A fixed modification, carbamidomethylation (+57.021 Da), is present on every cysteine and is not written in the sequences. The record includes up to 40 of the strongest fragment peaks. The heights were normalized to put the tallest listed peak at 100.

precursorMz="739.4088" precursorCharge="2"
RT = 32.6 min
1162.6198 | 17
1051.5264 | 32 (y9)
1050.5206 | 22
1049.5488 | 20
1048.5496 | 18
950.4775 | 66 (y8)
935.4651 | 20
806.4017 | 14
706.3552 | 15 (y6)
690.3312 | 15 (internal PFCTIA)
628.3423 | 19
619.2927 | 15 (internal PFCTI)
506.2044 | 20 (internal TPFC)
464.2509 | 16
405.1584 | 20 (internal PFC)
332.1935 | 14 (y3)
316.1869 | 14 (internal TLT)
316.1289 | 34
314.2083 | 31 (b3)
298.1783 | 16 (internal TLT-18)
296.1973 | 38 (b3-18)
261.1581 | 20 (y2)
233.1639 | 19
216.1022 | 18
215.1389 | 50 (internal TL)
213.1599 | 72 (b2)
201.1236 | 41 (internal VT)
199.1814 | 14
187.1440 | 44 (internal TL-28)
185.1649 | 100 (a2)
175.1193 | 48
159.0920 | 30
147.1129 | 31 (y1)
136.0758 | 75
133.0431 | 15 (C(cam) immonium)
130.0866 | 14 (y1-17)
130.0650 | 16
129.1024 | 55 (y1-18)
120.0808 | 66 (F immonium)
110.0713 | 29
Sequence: IVTLTPFCTIANK (prob. 99%)
Modified residues: only the fixed ones
Monoisotopic mass: 1476.8010 Da
Explained intensity: 65%
Protein's organism: Homo sapiens

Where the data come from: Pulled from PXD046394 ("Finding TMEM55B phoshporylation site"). Species: Homo sapiens. Conditions of this sample: strain: U2OS; material: cells; genotype: TMEM55B wild type-GFP expression (adenovirus); treatment: sodium arsenite; dose: 300 µM; time: 2 h; extract: GFP pull-down, gel band, chymotrypsin digest. Setup: Orbitrap Fusion Lumos, HCD.